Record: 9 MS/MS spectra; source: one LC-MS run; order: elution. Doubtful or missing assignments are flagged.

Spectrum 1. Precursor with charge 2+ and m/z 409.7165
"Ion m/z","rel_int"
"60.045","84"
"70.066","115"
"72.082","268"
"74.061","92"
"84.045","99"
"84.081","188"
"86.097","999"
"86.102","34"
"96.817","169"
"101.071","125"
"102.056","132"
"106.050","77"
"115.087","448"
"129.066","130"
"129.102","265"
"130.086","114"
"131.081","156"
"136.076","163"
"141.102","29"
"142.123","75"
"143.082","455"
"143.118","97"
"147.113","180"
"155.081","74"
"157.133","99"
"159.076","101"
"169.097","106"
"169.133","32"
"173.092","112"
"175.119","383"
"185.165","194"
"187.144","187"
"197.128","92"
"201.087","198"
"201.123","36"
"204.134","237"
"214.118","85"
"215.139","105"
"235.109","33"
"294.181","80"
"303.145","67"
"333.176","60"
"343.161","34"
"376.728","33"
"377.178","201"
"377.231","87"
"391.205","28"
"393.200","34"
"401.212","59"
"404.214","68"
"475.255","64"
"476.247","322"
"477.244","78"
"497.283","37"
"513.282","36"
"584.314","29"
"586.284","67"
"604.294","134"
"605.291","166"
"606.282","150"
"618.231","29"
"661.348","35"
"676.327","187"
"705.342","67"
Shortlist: {"LTEAAE[Carbamidomethyl]K": "75%", "something unlisted": "25%"}
Explained peaks:
147.113 y1
333.176 y2
404.214 y3
475.255 y4
604.294 y5
705.342 y6
215.139 b2
129.102 y1-18
130.086 y1-17
586.284 y5-18
197.128 b2-18
187.144 a2
74.061 T immonium
84.045 E-18 immonium
84.081 K-17 immonium
86.097 L/I immonium
102.056 E immonium

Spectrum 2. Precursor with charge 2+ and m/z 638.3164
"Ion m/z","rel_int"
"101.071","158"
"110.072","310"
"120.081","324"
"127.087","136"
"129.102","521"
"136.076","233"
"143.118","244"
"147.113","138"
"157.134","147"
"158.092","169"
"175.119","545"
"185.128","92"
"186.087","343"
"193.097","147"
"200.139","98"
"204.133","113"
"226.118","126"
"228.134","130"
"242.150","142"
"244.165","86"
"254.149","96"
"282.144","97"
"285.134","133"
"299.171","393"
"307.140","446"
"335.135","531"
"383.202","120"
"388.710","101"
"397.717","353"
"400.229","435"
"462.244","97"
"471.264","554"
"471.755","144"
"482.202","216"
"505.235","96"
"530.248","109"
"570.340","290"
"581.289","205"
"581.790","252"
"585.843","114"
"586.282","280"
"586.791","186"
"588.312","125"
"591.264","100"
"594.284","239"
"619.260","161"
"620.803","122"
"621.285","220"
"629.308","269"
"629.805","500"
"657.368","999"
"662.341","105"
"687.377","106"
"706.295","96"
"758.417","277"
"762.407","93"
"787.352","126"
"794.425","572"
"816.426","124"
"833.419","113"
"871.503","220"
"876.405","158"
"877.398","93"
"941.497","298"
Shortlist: {"[Carbamidomethyl]-NYFHSVAPQR": "70%", "something unlisted": "30%"}
Explained peaks:
175.119 y1
400.229 y3
471.264 y4
570.340 y5
657.368 y6
794.425 y7
397.717 y7^2+
941.497 y8
335.135 b2
482.202 b3
619.260 b4
706.295 b5
876.405 b7
158.092 y1-17
383.202 y3-17
388.710 y7-18^2+
462.244 y8-18^2+
787.352 b6-18
307.140 a2
591.264 a4
629.308 parent-18^2+
629.805 parent-17^2+
226.118 internal PQ
285.134 internal FH
101.071 Q immonium
110.072 H immonium
120.081 F immonium
136.076 Y immonium

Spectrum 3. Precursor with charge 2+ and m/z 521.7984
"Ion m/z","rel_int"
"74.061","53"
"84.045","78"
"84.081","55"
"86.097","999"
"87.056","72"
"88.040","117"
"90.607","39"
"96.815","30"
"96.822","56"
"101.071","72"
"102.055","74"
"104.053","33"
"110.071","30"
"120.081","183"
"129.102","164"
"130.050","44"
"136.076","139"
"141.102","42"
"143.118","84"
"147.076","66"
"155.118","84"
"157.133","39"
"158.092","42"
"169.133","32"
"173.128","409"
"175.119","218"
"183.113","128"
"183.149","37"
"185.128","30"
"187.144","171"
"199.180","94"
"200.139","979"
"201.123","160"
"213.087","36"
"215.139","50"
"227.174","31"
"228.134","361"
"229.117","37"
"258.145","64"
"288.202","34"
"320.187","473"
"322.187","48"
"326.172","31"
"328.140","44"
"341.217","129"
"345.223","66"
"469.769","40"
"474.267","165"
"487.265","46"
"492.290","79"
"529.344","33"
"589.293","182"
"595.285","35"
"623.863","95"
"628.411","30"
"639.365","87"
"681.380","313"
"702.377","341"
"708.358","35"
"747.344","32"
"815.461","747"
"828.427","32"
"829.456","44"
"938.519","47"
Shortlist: {"NILLN[Deamidated]EGLR": "99%"}
Explained peaks:
175.119 y1
288.202 y2
345.223 y3
474.267 y4
589.293 y5
702.377 y6
815.461 y7
228.134 b2
341.217 b3
158.092 y1-17
87.056 a1
200.139 a2
199.180 internal IL-28
201.123 internal LN[Deamidated]-28
227.174 internal IL
229.117 internal LN[Deamidated]
84.045 E-18 immonium
86.097 L/I immonium
102.055 E immonium

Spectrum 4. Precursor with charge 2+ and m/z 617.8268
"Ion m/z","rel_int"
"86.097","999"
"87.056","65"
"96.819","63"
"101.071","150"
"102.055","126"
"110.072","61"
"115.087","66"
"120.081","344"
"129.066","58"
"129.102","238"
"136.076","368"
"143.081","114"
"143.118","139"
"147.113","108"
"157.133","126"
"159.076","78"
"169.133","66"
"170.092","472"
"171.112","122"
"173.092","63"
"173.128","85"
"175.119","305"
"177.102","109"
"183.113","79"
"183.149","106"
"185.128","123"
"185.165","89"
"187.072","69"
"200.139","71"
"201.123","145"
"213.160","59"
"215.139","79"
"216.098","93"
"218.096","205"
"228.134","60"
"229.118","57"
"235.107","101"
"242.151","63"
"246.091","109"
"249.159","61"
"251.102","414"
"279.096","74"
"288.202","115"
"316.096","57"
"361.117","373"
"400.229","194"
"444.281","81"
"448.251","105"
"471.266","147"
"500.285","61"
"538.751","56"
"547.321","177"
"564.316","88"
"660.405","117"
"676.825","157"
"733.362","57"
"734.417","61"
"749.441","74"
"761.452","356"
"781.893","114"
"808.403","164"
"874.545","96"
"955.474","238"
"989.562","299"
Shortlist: {"[Carbamidomethyl]-GMDITIVTTAR": "65%", "GM[Carbamidomethyl]DITIVTTAR": "5%", "something unlisted": "30%"}
Explained peaks, assuming the first:
175.119 y1
448.251 y4
547.321 y5
660.405 y6
761.452 y7
989.562 y9
246.091 b2
361.117 b3
87.056 a1
218.096 a2
86.097 L/I immonium

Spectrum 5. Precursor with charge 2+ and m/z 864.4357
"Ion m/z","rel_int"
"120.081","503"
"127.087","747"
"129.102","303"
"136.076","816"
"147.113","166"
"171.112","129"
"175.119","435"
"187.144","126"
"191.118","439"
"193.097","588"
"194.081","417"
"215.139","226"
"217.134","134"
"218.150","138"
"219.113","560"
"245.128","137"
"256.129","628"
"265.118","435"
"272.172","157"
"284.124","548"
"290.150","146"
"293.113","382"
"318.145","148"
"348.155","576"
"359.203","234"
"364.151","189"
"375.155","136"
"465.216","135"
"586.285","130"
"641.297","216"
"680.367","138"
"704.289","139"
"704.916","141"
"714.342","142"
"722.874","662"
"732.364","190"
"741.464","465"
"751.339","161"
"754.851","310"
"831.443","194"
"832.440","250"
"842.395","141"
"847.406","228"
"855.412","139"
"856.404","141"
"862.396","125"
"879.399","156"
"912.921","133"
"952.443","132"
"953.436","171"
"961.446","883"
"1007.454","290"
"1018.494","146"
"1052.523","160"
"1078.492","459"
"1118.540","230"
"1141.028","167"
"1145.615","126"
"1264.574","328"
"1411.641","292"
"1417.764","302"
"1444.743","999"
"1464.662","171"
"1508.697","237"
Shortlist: {"[Carbamidomethyl]-PEPSDQFEPGSVLIR": "30%", "PE[Carbamidomethyl]PSDQFEPGSVLIR": "5%", "something unlisted": "65%"}
Explained peaks, assuming the first:
175.119 y1
741.464 y7
1444.743 y13
722.874 y13^2+
284.124 b2
127.087 a1
256.129 a2
704.289 internal PSDQFE
120.081 F immonium

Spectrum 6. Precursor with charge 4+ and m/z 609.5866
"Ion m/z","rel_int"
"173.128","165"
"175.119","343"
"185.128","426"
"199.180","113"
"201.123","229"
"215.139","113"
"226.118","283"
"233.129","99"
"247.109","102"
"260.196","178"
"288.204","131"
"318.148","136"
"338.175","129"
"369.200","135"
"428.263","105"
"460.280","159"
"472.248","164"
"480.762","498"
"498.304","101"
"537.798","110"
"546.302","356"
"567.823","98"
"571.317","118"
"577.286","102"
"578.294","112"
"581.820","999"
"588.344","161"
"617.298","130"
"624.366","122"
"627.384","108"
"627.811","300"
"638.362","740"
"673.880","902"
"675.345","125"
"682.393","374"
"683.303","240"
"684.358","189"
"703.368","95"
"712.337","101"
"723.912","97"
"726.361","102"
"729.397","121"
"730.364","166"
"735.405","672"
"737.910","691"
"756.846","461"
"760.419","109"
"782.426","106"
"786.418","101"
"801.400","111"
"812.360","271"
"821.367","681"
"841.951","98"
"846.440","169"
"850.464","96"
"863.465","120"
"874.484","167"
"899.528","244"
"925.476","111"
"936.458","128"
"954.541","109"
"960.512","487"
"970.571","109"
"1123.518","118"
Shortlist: {"RVLEQQLSHALAQPQFQAELK picked at isotope +1": "99%"}
Explained peaks:
260.196 y2
460.280 y4
588.344 y5
735.405 y6
863.465 y7
960.512 y8
480.762 y8^2+
498.304 b4
954.541 b8
546.302 b9^2+
581.820 b10^2+
638.362 b11^2+
673.880 b12^2+
737.910 b13^2+
850.464 b15^2+
571.317 y5-17
846.440 y7-17
472.248 y8-17^2+
369.200 b6-17^2+
537.798 b9-17^2+
729.397 b13-17^2+
841.951 b15-17^2+
173.128 internal LS-28
185.128 internal AL
201.123 internal LS
226.118 internal QP

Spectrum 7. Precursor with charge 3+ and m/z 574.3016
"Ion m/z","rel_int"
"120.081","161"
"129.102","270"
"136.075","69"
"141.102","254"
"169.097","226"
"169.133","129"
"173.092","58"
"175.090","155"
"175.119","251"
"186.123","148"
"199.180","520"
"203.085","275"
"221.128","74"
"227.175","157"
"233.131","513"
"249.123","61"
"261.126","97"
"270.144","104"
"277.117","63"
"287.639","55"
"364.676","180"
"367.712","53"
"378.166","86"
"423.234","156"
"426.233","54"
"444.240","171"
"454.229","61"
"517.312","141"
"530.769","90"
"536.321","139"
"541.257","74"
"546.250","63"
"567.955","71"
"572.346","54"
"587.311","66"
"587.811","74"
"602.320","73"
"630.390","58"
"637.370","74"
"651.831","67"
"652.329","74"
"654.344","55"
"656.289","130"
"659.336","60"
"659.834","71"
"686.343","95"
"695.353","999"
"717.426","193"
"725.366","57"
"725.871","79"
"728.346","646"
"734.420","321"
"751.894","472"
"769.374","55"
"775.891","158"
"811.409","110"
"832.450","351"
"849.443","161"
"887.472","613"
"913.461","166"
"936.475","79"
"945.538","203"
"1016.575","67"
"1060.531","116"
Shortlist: no reliable match

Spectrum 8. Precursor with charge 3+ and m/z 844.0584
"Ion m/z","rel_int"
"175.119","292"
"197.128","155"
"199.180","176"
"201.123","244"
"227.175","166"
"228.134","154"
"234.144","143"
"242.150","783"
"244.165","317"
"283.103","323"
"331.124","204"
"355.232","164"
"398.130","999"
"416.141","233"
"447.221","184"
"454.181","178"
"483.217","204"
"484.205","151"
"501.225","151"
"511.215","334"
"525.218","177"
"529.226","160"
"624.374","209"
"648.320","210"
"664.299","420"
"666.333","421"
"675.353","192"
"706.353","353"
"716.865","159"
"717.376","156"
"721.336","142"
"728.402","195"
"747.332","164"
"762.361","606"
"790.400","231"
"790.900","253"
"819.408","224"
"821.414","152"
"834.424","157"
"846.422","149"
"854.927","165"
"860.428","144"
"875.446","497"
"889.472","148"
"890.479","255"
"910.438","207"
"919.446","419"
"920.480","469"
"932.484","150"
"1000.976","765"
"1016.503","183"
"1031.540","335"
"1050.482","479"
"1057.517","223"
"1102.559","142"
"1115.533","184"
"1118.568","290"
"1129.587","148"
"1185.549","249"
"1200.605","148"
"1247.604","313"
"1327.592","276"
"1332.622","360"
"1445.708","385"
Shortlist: {"EGNDLYEEFK[Carboxymethyl]ESGVINADDLSK": "40%", "something unlisted": "60%"}
Explained peaks:
234.144 y2
648.320 y6
762.361 y7
875.446 y8
1031.540 y10
1118.568 y11
1247.604 y12
790.900 y14^2+
1115.533 y19^2+
416.141 b4
529.226 b5
283.103 b3-18
398.130 b4-18
511.215 b5-18

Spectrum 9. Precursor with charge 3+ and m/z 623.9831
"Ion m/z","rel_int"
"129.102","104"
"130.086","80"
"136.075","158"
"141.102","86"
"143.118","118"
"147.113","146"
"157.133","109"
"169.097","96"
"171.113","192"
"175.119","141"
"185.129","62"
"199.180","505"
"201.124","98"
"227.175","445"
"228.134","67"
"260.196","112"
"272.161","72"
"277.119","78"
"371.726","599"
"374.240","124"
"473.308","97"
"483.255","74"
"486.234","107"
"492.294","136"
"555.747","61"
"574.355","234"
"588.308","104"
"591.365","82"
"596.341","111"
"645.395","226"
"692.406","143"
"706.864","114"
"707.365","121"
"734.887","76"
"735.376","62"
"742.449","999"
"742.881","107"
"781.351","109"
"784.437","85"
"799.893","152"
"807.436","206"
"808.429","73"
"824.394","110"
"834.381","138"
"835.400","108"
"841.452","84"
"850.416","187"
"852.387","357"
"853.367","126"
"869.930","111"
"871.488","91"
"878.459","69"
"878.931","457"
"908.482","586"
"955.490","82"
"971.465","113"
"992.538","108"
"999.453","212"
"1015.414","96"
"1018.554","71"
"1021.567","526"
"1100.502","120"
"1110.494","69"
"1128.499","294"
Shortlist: {"LGTDAGMLAFEPATVNIK and a sodium ion in place of a proton (+21.982 Da), position not fixed by the fragments": "90%"}
Explained peaks:
147.113 y1
260.196 y2
374.240 y3
473.308 y4
574.355 y5
645.395 y6
742.449 y7
371.726 y7^2+
871.488 y8
1018.554 y9
799.893 y15^2+
850.416 y16^2+
878.931 y17^2+
171.113 b2
272.161 b3
781.351 b8
852.387 b9
999.453 b10
1128.499 b11
129.102 y1-18
130.086 y1-17
869.930 y17-18^2+
834.381 b9-18
1110.494 b11-18
143.118 a2
824.394 a9
971.465 a10
1100.502 a11
141.102 internal PA-28
157.133 internal LA-28
169.097 internal PA
185.129 internal LA
201.124 internal TV
228.134 internal NI
277.119 internal FE
483.255 internal PATVN
596.341 internal PATVNI

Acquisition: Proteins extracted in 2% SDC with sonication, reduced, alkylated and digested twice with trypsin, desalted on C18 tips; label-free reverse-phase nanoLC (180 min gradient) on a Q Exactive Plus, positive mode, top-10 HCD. Experimental condition: organism: Synechococcus; treatment: uninfected. The peptides come from proteins digested with trypsin. The data were collected using HCD fragmentation.